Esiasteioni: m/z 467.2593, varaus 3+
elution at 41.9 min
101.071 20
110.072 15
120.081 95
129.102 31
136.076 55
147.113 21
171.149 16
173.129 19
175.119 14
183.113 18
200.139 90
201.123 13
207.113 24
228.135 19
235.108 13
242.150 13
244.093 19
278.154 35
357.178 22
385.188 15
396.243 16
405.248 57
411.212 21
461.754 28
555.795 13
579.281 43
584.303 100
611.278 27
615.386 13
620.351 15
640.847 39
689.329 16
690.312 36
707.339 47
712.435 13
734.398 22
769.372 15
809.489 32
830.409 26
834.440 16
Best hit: FSLQDPPN(deam)KKPK
Certainty: about even
Neutral mass: 1398.756 Da
Peak annotations: {"Q immonium": 101.07, "F immonium": 120.08, "y1-H2O": 129.10, "y1": 147.11, "a2": 207.11, "b2": 235.11, "int. LQD": 357.18, "y7++": 405.25, "y5": 615.39, "y6": 712.44, "y7": 809.49}

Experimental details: The origin of the sample is Mus musculus. The sample: genotype: wild type; health: healthy. Digestion protease: trypsin. The measurements used Q Exactive HF-X as the mass spectrometer and HCD for fragmentation.